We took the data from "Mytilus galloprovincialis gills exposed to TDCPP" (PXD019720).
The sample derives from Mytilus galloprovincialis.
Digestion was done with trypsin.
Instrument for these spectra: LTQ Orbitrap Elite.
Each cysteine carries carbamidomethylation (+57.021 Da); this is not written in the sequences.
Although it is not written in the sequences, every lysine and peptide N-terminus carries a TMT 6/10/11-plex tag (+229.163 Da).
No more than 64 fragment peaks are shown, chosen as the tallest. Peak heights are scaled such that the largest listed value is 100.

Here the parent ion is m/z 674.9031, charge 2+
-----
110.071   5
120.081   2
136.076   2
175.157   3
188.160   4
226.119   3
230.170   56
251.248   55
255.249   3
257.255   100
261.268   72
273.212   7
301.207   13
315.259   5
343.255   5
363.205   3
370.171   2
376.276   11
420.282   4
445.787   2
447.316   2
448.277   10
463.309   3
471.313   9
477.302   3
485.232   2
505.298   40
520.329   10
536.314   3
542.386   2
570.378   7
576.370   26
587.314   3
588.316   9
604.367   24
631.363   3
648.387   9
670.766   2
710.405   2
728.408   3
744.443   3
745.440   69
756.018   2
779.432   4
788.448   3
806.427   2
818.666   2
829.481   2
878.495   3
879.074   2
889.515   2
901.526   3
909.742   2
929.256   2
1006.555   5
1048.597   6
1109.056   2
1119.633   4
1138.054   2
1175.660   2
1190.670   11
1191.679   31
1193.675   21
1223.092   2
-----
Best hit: AFGVPQGSK
Probability correct: 99%
Also possible: none in contention
Modified residues: only the fixed ones
Elemental formula: C56[13C]8H103N13[15N]2O16
Calculated monoisotopic mass: 1347.7916 Da
Error: +0.0 ppm
Explained intensity: 43%
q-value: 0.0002
Neutral mass: 1347.792 Da
Order taken from the database: none
Fragment assignments:
-----
110.071   5 = ?
120.081   2 = Imm-F
136.076   2 = ?
175.157   3 = ?
188.160   4 = ?
226.119   3 = ?
230.170   56 = tag ion
251.248   55 = ?
255.249   3 = ?
257.255   100 = ?
261.268   72 = ?
273.212   7 = a_1
301.207   13 = b_1
315.259   5 = ?
343.255   5 = ?
363.205   3 = ?
370.171   2 = internal-PQGS
376.276   11 = y_1
420.282   4 = a_2
445.787   2 = ?
447.316   2 = ?
448.277   10 = b_2
463.309   3 = y_2
471.313   9 = ?
477.302   3 = a_3
485.232   2 = ?
505.298   40 = b_3
520.329   10 = y_3
536.314   3 = ?
542.386   2 = ?
570.378   7 = ?
576.370   26 = a_4
587.314   3 = ?
588.316   9 = ?
604.367   24 = b_4
631.363   3 = y_4-NH3
648.387   9 = y_4
670.766   2 = ?
710.405   2 = ?
728.408   3 = y_5-NH3
744.443   3 = ?
745.440   69 = y_5
756.018   2 = ?
779.432   4 = ?
788.448   3 = ?
806.427   2 = ?
818.666   2 = ?
829.481   2 = b_6
878.495   3 = ?
879.074   2 = ?
889.515   2 = ?
901.526   3 = y_7
909.742   2 = ?
929.256   2 = ?
1006.555   5 = ?
1048.597   6 = y_8
1109.056   2 = ?
1119.633   4 = ?
1138.054   2 = ?
1175.660   2 = ?
1190.670   11 = ?
1191.679   31 = ?
1193.675   21 = ?
1223.092   2 = ?
-----